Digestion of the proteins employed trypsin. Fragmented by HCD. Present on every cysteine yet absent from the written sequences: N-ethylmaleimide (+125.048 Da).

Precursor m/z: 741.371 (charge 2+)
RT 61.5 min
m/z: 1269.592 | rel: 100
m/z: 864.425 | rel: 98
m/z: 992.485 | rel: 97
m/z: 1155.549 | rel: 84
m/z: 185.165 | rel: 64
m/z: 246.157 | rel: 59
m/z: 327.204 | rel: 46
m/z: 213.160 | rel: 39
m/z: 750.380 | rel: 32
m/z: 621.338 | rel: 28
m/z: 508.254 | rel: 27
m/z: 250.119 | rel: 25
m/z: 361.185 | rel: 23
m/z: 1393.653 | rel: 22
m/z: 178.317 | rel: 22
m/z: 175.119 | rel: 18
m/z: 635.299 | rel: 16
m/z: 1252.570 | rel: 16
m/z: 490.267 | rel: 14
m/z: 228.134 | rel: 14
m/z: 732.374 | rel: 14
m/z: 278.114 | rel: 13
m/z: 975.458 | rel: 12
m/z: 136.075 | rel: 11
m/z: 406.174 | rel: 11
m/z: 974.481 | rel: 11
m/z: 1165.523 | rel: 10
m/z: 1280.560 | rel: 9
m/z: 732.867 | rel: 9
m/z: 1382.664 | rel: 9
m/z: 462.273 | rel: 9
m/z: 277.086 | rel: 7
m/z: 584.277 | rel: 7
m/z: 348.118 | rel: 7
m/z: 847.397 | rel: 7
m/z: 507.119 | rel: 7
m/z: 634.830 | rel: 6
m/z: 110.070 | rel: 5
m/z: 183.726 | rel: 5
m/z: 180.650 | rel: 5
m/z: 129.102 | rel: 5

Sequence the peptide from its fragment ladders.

The precursor at m/z 741.371 with charge 2+ has a neutral mass of 1480.727 Da.

y series, read from the C-terminus, beginning at water plus a proton (19.018):
y1 175.119: +156.101 = R
y2 246.157: +71.038 = A
y3 361.185: +115.028 = D
y4 508.254: +147.069 = F
y5 621.338: +113.084 = L/I
y6 750.380: +129.042 = E
y7 864.425: +114.045 = N
y8 992.485: +128.060 = Q
y9 1155.549: +163.064 = Y
y10 1269.592: +114.043 = N
y11 1382.664: +113.072 = L/I
The last y ion falls 99.07 short of MH+, which corresponds to V

b series from the N-terminal end, starting value H+ (1.007):
b2 213.160: +212.153 = a gap, perhaps L/I + V
b3 327.204: +114.044 = N
b4 490.267: +163.063 = Y
b6 732.374: +242.107 = a gap, perhaps E + L/I, or N + Q

Matched to VLNYQNELFDAR, 1480.731 Da calc. Caveat: nothing in these steps tells L from I.

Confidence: confident, 99%
Fragment assignments: 1269.592: y10; 864.425: y7; 992.485: y8; 1155.549: y9; 185.165: a2; 246.157: y2; 327.204: b3; 213.160: b2; 750.380: y6; 621.338: y5; 508.254: y4; 250.119: int NY-CO; 361.185: y3; 175.119: y1; 635.299: y10++; 1252.570: y10-NH3; 490.267: b4; 228.134: int LN; 732.374: b6; 278.114: int NY; 975.458: y8-NH3; 136.075: imm Y; 406.174: int NYQ; 732.867: parent-NH3++; 1382.664: y11; 462.273: a4; 847.397: y7-NH3